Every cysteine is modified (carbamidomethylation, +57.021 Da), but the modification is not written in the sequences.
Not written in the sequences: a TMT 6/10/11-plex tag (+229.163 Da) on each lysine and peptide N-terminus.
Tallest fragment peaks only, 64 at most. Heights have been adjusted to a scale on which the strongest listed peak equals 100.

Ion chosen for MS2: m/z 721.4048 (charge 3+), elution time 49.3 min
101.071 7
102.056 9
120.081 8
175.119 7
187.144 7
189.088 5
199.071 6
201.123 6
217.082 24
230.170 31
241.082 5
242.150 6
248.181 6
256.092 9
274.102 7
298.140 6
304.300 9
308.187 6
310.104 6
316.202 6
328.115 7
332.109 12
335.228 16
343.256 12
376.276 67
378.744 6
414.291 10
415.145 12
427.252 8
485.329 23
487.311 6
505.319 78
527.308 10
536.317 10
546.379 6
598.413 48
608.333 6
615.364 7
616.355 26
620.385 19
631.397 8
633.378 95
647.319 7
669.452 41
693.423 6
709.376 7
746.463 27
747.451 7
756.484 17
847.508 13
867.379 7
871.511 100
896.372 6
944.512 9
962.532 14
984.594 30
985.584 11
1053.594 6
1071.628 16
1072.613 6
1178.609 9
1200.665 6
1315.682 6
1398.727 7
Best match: LAALASDLSEDTLQEK
Conf.: almost certain
PTMs: only the fixed ones | Monoisotopic mass: 2161.1884 Da | Bond coverage: 15 of 15 | Measured neutral mass: 2161.193 Da | Order not fixed by the main ion series: none
Fragment matches:
y1 +K 376.276
y2 +E 505.319
y3 +Q 633.378
y4 +L 746.463
y5 +T 847.508
y6 +D 962.532
y8 +SE 1178.609
b1 +L 343.256
b2 +A 414.291
b3 +A 485.329
b4 +L 598.413
b5 +A 669.452
b6 +S 756.484
b7 +D 871.511
b8 +L 984.594
b9 +S 1071.628
b10 +E 1200.665
b11 +D 1315.682
y2-H2O 487.311
y3-H2O 615.364
y3-NH3 616.355
y3-H2O++ 308.187
b12-H2O 1398.727
internal-SE-CO 189.088
internal-SE-H2O 199.071
internal-LS 201.123
internal-SE 217.082
internal-LQ 242.150
internal-ASD-H2O 256.092
internal-ASD 274.102
internal-SED 332.109
immonium Q 101.071
immonium E 102.056
whole tag 230.170

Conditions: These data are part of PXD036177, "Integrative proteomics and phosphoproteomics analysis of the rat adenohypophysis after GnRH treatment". The sample originates from Rattus norvegicus. Conditions of this sample: material: adenohypophysis; multiplexed conditions: negative control and GnRH (gonadorelin) treated. The sample was digested using trypsin. The peptide ions were fragmented by HCD; the mass spectrometer was Q Exactive HF.